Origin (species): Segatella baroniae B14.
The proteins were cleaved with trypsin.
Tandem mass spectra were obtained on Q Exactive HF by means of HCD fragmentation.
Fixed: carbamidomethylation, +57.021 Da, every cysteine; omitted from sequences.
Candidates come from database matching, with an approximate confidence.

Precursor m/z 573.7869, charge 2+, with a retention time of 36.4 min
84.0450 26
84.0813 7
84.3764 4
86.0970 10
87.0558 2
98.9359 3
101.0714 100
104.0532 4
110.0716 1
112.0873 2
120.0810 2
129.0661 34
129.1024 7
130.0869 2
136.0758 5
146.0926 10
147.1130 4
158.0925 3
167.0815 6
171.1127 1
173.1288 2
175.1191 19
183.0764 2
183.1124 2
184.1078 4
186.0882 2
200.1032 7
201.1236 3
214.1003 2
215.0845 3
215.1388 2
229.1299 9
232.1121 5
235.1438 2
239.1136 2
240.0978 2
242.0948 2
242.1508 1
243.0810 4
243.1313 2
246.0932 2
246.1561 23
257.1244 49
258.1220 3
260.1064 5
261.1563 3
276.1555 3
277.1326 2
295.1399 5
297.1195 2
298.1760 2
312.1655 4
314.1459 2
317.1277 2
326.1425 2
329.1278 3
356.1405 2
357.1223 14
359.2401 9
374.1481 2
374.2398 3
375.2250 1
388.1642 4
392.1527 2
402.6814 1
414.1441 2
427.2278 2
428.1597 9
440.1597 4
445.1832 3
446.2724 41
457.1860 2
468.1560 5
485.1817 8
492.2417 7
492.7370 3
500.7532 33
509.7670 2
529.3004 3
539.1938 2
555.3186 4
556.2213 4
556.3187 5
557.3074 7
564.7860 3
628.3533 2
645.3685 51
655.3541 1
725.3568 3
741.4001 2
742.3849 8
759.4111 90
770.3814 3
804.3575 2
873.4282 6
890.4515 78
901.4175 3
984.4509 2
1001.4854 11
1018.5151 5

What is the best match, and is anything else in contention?
GAQMNAQSIAR (very high, 99%)

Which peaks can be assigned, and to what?
  84.0450 imm. Q-NH3
  86.0970 imm. L/I
  87.0558 imm. N
  101.0714 a2
  104.0532 imm. M
  112.0873 imm. R-NH3
  129.0661 b2
  158.0925 y1-NH3
  173.1288 SI-CO internal
  175.1191 y1
  183.1124 SI-H2O internal
  186.0882 NA internal
  200.1032 AQ internal
  201.1236 SI internal
  229.1299 a3
  232.1121 QM-CO internal
  239.1136 b3-H2O
  240.0978 b3-NH3
  246.0932 MN internal
  246.1561 y2
  257.1244 b3
  260.1064 QM internal
  314.1459 NAQ internal
  317.1277 MNA internal
  359.2401 y3
  374.1481 QMN internal
  388.1642 b4
  445.1832 AQMN internal
  446.2724 y4
  485.1817 b5-NH3
  500.7532 y9-H2O^2
  556.2213 b6-NH3
  556.3187 y5-H2O
  557.3074 y5-NH3
  564.7860 precursor-H2O^2
  645.3685 y6
  741.4001 y7-H2O
  742.3849 y7-NH3
  759.4111 y7
  873.4282 y8-NH3
  890.4515 y8
  901.4175 b9
  1001.4854 y9-NH3
  1018.5151 y9

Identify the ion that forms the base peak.
The ion observed at m/z 101.0714 is a2. It represents the first 2 residues (GA), charge 1+, minus CO.